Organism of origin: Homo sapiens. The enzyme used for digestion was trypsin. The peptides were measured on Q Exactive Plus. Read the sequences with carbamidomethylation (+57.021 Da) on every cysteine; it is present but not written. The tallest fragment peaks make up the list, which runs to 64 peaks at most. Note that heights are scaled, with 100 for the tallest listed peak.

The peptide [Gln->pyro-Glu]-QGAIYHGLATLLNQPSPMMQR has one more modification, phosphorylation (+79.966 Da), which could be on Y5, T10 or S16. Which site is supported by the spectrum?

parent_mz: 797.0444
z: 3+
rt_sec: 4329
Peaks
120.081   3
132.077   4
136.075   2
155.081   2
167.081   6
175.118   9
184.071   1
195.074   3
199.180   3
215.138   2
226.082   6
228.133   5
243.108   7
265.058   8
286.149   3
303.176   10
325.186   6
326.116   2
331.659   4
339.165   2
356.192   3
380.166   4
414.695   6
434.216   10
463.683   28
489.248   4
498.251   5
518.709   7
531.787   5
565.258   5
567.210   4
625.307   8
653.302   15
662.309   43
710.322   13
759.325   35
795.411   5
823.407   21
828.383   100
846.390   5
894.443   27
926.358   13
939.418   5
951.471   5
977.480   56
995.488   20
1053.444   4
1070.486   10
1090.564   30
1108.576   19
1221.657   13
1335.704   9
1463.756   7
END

Evidence: y7++ at 463.683, b10+ at 995.488 and b11+ at 1108.576. Fits S16. Does not fit T10. y7++ at 463.683, b8+ at 823.407 and b9+ at 894.443: consistent with S16, not with Y5. Result: site S16, [Gln->pyro-Glu]-QGAIYHGLATLLNQPS[Phospho]PMMQR.

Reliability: firm, 99%
Annotation: [(828.383, "y7-H3PO4+"), (977.480, "b10-H2O+"), (662.309, "y5+"), (1090.564, "b11-H2O+"), (463.683, "y7++"), (894.443, "b9+"), (823.407, "b8+"), (995.488, "b10+"), (1108.576, "b11+"), (653.302, "b6+"), (926.358, "y7+"), (1221.657, "b12+"), (710.322, "b7+"), (1070.486, "y9-H3PO4+"), (434.216, "y3+"), (303.176, "y2+"), (1335.704, "b13+"), (175.118, "y1+"), (265.058, "internal-PS[Phospho]"), (625.307, "a6+"), (1463.756, "b14+"), (243.108, "internal-NQ"), (518.709, "y8-H2O++"), (414.695, "y7-H3PO4++"), (565.258, "y4+"), (228.133, "internal-LN"), (795.411, "a8+"), (498.251, "b10++"), (489.248, "b10-H2O++"), (331.659, "y5++"), (356.192, "internal-LNQ"), (286.149, "y2-NH3+"), (136.075, "imm(Y)"), (215.138, "internal-TL")]